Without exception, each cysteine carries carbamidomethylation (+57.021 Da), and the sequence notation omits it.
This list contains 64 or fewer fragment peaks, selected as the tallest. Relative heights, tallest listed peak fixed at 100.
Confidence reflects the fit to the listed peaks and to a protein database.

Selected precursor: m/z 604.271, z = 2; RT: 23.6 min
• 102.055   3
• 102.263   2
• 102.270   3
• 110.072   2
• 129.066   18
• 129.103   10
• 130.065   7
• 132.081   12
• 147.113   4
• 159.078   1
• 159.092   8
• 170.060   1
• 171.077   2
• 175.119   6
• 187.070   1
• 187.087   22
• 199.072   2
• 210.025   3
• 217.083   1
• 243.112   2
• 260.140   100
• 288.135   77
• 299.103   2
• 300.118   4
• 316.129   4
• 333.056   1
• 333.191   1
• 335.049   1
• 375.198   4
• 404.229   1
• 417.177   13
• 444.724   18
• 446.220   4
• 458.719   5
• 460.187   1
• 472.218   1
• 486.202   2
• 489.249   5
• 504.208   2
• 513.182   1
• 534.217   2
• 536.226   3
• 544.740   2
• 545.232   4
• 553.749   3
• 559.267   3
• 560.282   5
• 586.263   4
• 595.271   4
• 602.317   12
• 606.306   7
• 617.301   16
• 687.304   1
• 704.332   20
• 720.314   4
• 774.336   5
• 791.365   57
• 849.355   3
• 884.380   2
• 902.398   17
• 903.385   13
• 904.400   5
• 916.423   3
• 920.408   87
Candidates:
* TWESSGANNNK [99%]
Molecular formula: C49H74N16O20; Intensity explained: 75%; Bonds covered: 8 of 10; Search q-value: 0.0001
Fragment assignments: imm. E (102.055); int GA (129.066); y1-H2O (129.103); y1 (147.113); imm. W (159.092); int ES-H2O (199.072); int ES (217.083); a2 (260.140); b2 (288.135); int WE (316.129); y3 (375.198); b3 (417.177); y4-NH3 (472.218); b4-H2O (486.202); b4 (504.208); y10-H2O^2 (544.740); y10-NH3^2 (545.232); y10^2 (553.749); y5 (560.282); p-H2O^2 (595.271); y6 (617.301); y7-NH3 (687.304); y7 (704.332); y8-NH3 (774.336); y8 (791.365); y9-H2O (902.398); y9-NH3 (903.385); y9 (920.408)

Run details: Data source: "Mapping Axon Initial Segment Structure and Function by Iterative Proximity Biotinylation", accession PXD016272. Taxonomy: Rattus norvegicus. The study maps the proteome of the neuronal axon initial segment by proximity biotinylation in cultured rat hippocampal neurons. BirA* was fused to NF186, Ndel1 or Trim46 to target membrane, cytosolic and microtubule compartments, with a non-targeted mutant (NF186 lacking FIGQY) or a reversed fusion orientation as comparison. Biotinylated proteins were captured on streptavidin and quantified by spectral counts. Experimental condition: strain: Sprague-Dawley; material: primary hippocampal neurons; extract: streptavidin pull-down of biotinylated proteins. The peptides come from proteins digested with trypsin. How were the ions fragmented? By HCD.